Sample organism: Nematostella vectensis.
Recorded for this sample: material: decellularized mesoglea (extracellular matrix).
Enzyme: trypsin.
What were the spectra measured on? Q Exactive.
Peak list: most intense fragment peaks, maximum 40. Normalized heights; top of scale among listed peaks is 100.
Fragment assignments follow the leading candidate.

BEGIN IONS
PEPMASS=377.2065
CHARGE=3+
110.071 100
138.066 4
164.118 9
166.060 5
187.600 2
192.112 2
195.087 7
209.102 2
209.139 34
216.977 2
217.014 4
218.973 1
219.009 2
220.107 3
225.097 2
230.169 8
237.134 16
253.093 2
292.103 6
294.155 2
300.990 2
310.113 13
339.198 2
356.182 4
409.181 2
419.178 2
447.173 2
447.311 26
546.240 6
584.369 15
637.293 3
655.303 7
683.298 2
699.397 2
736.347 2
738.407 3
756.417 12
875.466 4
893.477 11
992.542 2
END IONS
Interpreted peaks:
110.071  imm H
187.600  b3++
195.087  internal HG
209.102  internal HA
209.139  a2
225.097  internal DH-CO
230.169  cleaved tag
237.134  b2
253.093  internal DH
294.155  internal VHG
310.113  internal HGD
356.182  b3-H2O
409.181  internal VHGD
447.173  internal HGDH
447.311  y2
546.240  b5
584.369  y3
655.303  a6
683.298  b6
699.397  y4
738.407  y5-H2O
756.417  y5
875.466  y6-H2O
893.477  y6
992.542  y7
Best hit: HVHGDHAK(+229.16)
Certainty: firm, 99%
Other contenders: none
PTMs: a TMT 6/10/11-plex tag on K8; Backbone bonds with an ion: 6 of 7; Protein: Coronin (NEMVEDRAFT_v1g12130, A7SAI2); Residues: 12-19; Protein's organism: Nematostella vectensis; Measured neutral mass: 1128.598 Da